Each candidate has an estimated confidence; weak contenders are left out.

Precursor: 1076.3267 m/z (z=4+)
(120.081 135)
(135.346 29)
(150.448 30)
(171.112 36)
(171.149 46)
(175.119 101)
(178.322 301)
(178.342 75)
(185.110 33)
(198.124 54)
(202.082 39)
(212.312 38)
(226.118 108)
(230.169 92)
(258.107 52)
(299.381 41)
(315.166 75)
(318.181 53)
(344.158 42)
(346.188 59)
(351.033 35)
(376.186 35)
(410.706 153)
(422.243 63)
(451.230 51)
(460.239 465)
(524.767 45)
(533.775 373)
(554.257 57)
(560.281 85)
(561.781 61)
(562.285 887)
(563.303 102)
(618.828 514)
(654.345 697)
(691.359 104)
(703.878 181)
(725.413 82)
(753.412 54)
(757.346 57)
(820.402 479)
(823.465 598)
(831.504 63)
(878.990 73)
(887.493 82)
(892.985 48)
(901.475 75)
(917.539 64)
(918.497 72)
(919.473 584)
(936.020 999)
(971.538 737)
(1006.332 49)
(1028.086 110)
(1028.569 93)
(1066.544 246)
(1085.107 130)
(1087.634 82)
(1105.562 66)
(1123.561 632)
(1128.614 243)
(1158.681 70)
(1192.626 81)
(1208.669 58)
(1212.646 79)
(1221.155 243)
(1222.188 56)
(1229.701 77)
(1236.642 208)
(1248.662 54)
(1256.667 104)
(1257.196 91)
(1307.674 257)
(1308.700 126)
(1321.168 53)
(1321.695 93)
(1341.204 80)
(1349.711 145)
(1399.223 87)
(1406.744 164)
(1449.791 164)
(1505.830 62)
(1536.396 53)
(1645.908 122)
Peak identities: 175.12: y1 +R, 560.28: y5, 917.54: y6 +K[TMT6plex], 1087.63: y8 +GL, 1158.68: y9 +A, 1229.70: y10 +A, 1449.79: y12 +GY, 725.41: y12^2, 1645.91: y14 +PV, 823.47: y14^2, 887.49: y15^2 +Q, 936.02: y16^2 +P, 971.54: y17^2 +A, 1028.09: y18^2 +I, 1085.11: y19^2 +N, 1128.61: y20^2 +S, 1192.63: y21^2 +Q, 1221.16: y22^2 +G, 1256.67: y23^2 +A, 1349.71: y25^2 +GE, 1399.22: y26^2 +V, 563.30: b3 +[TMT6plex]-DAF, 691.36: b4 +Q, 820.40: b5 +E, 919.47: b6 +V, 1066.54: b7 +F, 1123.56: b8 +G, 1236.64: b9 +L, 1307.67: b10 +A, 1406.74: b11 +V, 1505.83: b12 +V, 878.99: y15-17^2, 1212.65: y22-17^2, 1341.20: y25-17^2, 901.48: b6-18, 1105.56: b8-18, 171.11: int. GL, 198.12: int. PQ-28, 202.08: int. SN, 226.12: int. PQ, 258.11: int. QE, 315.17: int. SNI, 318.18: int. FGL, 344.16: int. AGQS, 376.19: int. EVF, 120.08: imm. F, 230.17: cleaved tag
Top hit: [TMT6plex]-DAFQEVFGLAVVVGEAGQSNIAPQPVGYAAGLK[TMT6plex]GAQER, probability 99%
Molecular formula: C187[13C]8H307N49[15N]2O58; Precursor error: -1.7 ppm; Cleavages seen: 28 of 37

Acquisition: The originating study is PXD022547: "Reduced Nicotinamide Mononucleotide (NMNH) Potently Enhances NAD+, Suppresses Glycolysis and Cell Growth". organism=Homo sapiens. Sample conditions: material: cultured cells. Enzymatic digestion was performed using trypsin. Fragmentation by HCD; spectra measured on Orbitrap Fusion Lumos.